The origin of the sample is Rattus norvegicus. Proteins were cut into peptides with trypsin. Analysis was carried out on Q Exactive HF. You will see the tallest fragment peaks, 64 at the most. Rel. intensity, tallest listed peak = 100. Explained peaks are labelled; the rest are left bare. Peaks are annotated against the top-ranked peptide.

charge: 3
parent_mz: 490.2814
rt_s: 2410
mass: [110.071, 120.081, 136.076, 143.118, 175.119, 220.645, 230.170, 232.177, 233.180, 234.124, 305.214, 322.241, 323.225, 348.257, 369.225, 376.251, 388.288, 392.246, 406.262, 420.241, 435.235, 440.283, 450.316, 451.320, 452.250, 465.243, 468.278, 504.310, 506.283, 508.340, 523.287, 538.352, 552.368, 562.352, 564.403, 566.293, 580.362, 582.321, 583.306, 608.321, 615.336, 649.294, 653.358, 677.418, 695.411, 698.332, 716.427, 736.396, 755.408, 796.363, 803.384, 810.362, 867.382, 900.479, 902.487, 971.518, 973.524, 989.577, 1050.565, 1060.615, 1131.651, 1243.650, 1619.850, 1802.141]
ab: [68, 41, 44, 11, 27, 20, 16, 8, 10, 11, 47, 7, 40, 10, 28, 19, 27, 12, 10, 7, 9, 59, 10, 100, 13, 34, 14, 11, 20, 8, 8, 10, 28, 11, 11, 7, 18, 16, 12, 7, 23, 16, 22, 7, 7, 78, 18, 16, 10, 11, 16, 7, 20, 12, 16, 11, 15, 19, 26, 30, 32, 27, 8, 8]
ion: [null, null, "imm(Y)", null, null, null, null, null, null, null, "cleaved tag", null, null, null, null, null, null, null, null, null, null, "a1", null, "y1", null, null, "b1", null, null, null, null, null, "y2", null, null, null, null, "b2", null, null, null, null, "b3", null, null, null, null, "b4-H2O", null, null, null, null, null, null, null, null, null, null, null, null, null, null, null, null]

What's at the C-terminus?
Lysine [K].

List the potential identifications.
[+304.2071]-YNATYTK[+304.2071] [high, 95%]

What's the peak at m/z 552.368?
You are looking at y2 at m/z 552.368, which corresponds to the last 2 residues (TK), charge 1+.

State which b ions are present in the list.
b1, b2 and b3.

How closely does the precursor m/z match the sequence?
The calculated m/z is 490.2812, so the error is +0.3 ppm.